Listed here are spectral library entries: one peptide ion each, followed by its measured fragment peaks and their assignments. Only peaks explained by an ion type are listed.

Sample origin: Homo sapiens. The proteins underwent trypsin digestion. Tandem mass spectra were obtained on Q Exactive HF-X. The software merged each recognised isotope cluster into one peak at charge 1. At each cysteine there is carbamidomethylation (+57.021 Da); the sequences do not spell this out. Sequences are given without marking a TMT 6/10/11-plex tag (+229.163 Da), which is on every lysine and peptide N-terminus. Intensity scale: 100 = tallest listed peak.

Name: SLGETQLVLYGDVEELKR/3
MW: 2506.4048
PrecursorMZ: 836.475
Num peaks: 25
101.0711 10 imm. Q
136.0760 15 imm. Y
175.1193 22 y1
230.1142 10 int(TQ)
230.1708 100 cleaved tag
289.2079 8 a1
317.2029 23 b1
430.2873 11 b2
487.3087 9 b3
616.3517 37 b4
645.4625 14 y3
699.3891 27 b5-H2O
717.3987 27 b5
774.5048 16 y4
827.4479 19 b6-H2O
845.4577 62 b6
958.5432 47 b7
1002.6166 56 y6
1057.6118 23 b8
1170.6958 9 b9
1174.6648 23 y8
1337.7291 36 y9
1450.8132 32 y10
1549.8831 14 y11
2507.4187 74 precursor
Conf.: firm, 99%

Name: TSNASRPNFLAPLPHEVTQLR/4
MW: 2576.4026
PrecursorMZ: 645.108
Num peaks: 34
110.0714 13 imm. H
120.0810 8 imm. F
158.0928 3 y1-NH3
175.1194 11 y1
207.1245 8 int(PH-CO)
212.1034 3 int(PN)
230.1140 3 int(TQ)
230.1708 7 cleaved tag
235.1195 19 int(PH)
267.1094 6 int(HE)
271.1772 3 y2-NH3
288.2040 2 y2
364.1624 6 int(PHE)
517.3104 9 y4
532.2930 3 b3
616.3790 21 y5
727.4102 4 y6-H2O
745.4222 34 y6
829.4390 5 b6-NH3
846.4624 7 b6
882.4812 37 y7
979.5342 28 y8
1057.5612 17 b8
1176.6349 26 a9
1187.6041 3 b9-NH3
1189.6744 2 y10
1204.6302 43 b9
1289.7201 27 a10
1317.7144 47 b10
1360.7567 24 a11
1388.7515 100 b11
1485.8052 25 b12
1570.8950 20 a13
1598.8888 33 b13
Conf.: firm, 99%

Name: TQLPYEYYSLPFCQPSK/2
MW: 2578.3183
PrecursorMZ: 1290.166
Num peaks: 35
136.0761 9 imm. Y
230.1710 66 cleaved tag
233.1292 5 int(PY-CO)
261.1243 7 int(PY)
303.2239 7 a1
331.2189 29 b1
376.2768 28 y1
390.1671 17 int(PYE)
405.1602 7 int(PFC)
431.2830 15 a2
441.2679 12 b2-H2O
459.2778 100 b2
463.3089 5 y2
533.2189 7 int(PFCQ)
544.3673 40 a3
553.2310 9 int(PYEY)
560.3624 82 y3
572.3623 67 b3
671.3936 11 y4-NH3
688.4217 8 y4
804.4858 5 a5
832.4804 9 b5
848.4546 12 y5
933.5275 7 a6
961.5229 25 b6
1075.5486 5 y7-NH3
1092.5750 63 y7
1124.5862 14 b7
1205.6617 7 y8
1287.6483 8 b8
1292.6918 7 y9
1356.6705 8 b9-H2O
1374.6820 13 b9
1469.7538 6 b10-H2O
1487.7653 6 b10
Conf.: firm, 99%

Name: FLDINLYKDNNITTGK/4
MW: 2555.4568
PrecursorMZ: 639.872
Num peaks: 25
120.0810 11 imm. F
136.0760 30 imm. Y
200.1398 6 int(IN-CO)
228.1349 5 int(IN)
230.1708 75 cleaved tag
349.2444 7 a1
376.2764 24 y1
377.2395 19 b1
433.2981 50 y2
473.2930 6 int(KD)
490.3232 14 b2
521.3300 4 int(YK)
534.3461 52 y3
605.3510 100 b3
635.3942 74 y4
636.3579 4 int(YKD)
701.3799 6 int(KDNN)
718.4355 30 b4
832.4788 55 b5
1448.8549 7 y9
1465.8854 10 b8
1694.9584 10 b10
1781.0031 11 a11
1791.9752 6 b11-NH3
1808.9988 29 b11
Conf.: firm, 99%

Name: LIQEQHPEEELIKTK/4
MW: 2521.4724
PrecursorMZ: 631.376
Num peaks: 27
101.0712 9 imm. Q
102.0552 7 imm. E
110.0716 100 imm. H
199.1083 8 int(PE-CO)
227.1033 8 int(PE)
230.1710 52 cleaved tag
235.1202 4 int(HP)
315.2603 5 a1
343.2553 16 b1
356.1469 5 int(PEE)
376.2768 14 y1
456.3402 21 b2
474.3385 7 y4++
477.3250 9 y2
485.1893 7 int(PEEE)
584.3992 29 b3
685.4472 5 a4
713.4417 38 b4
813.5073 12 a5
834.5832 15 y3
841.5016 47 b5
978.5613 6 b6
1060.7524 14 y5
1189.7955 10 y6
1318.8390 26 y7
1447.8831 27 y8
1544.9355 98 y9
Conf.: firm, 99%

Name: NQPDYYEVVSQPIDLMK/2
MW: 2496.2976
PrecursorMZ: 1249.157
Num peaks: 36
136.0760 12 imm. Y
230.1709 100 cleaved tag
293.1140 6 int(YE)
316.2191 12 a1
326.1723 25 int(PID)
344.2141 75 b1
376.1513 7 int(PDY)
376.2767 67 y1
444.2780 49 a2
472.2729 91 b2
507.3175 40 y2
620.4020 76 y3
667.3266 8 b4-NH3
668.2587 13 int(PDYYE)
684.3535 81 b4
735.4294 32 y4
767.3283 10 int(PDYYEV)
819.4226 10 a5
847.4174 30 b5
945.5669 88 y6
982.4858 11 a6
1010.4814 23 b6
1056.6014 11 y7-NH3
1111.5278 8 a7
1139.5242 60 b7
1160.6586 27 y8
1238.5912 30 b8
1259.7253 15 y9
1337.6598 20 b9
1358.7946 8 y10
1406.6801 7 b10-H2O
1424.6931 10 b10
1487.8384 6 y11
1534.7385 8 b11-H2O
1552.7527 10 b11
2497.3098 32 precursor
Conf.: firm, 99%